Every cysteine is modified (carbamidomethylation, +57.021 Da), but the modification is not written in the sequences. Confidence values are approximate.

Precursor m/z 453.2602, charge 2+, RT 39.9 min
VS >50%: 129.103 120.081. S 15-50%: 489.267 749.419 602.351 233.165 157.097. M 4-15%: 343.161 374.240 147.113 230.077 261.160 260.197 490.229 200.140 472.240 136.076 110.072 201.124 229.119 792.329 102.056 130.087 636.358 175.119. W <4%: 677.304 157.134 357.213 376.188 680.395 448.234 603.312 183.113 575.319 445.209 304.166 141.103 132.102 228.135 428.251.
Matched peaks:
147.113	y_1
260.197	y_2
374.240	y_3
489.267	y_4
602.351	y_5
749.419	y_6
157.097	b_2
304.166	b_3
130.087	y_1-NH3
357.213	y_3-NH3
472.240	y_4-NH3
129.103	a_2
200.140	int. NL-CO
201.124	int. ID-CO
228.135	int. NL
229.119	int. ID
230.077	int. DN
233.165	int. FI-CO
261.160	int. FI
343.161	int. IDN
376.188	int. FID
490.229	int. FIDN
120.081	imm F
Call: GVFIDNLK, high, 99%
Error: +4.4 ppm
Protein: Endothelin-converting enzyme homolog isoform X1 (LOC116305239, A0A6P8IYD3)
Position in protein: 490-497
Order not fixed by the main ion series: G1-V2

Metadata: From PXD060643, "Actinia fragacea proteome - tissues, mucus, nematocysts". The sample is from Actinia fragacea. Protease for the digest: trypsin. MS instrument: Q Exactive HF | fragmentation: HCD.